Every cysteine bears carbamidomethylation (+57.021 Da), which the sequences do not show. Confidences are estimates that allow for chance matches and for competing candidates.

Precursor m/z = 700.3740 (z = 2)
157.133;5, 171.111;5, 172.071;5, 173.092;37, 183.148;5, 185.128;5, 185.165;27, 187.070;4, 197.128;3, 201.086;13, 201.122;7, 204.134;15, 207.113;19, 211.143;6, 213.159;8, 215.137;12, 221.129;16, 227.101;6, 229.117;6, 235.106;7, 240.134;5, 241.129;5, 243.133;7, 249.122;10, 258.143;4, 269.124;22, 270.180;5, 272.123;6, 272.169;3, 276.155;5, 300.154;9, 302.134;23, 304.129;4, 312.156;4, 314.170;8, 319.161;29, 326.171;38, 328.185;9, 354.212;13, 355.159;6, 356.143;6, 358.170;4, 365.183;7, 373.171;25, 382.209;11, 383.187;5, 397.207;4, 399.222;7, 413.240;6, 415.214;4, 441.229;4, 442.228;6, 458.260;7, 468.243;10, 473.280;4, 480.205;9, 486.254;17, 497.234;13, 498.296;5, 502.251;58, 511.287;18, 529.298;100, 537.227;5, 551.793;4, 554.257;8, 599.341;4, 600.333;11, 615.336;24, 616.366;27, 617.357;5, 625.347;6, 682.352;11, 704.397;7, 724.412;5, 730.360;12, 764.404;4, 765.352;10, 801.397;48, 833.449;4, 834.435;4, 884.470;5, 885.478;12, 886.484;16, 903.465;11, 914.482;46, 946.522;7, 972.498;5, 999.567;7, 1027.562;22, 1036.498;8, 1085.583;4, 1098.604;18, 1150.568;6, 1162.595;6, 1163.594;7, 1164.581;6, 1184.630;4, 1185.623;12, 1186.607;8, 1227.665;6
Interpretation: TAEALIADLPEEK, 0.90
PTMs: none | Molecular formula: C61H102N14O23 | Theoretical neutral mass: 1398.7242 Da | Precursor error: +6.6 ppm | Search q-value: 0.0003 | Specificity: one end was not made by the enzyme
Fragment matches:
  173.092 b2+
  258.143 y2-H2O+
  272.123 int(AEA)
  276.155 y2+
  300.154 int(IAD)
  302.134 b3+
  314.170 int(EAL)
  326.171 int(DLP)
  355.159 b4-H2O+
  356.143 int(PEE)
  373.171 b4+
  397.207 int(ADLP)
  413.240 int(LIAD)
  458.260 a5+
  468.243 b5-H2O+
  486.254 b5+
  502.251 y4+
  599.341 b6+
  615.336 y5+
  730.360 y6+
  801.397 y7+
  914.482 y8+
  1027.562 y9+
  1098.604 y10+

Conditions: The sample comes from Aquifex aeolicus. Experimental condition: strain: VF5; material: cells; medium: SME mineral medium with thiosulfate under H2/CO2; time: late exponential phase; extract: total protein extract (5% SDS), S-Trap digestion. The protease here was trypsin. Mass spectrometer: Q Exactive. Fragmentation method: HCD.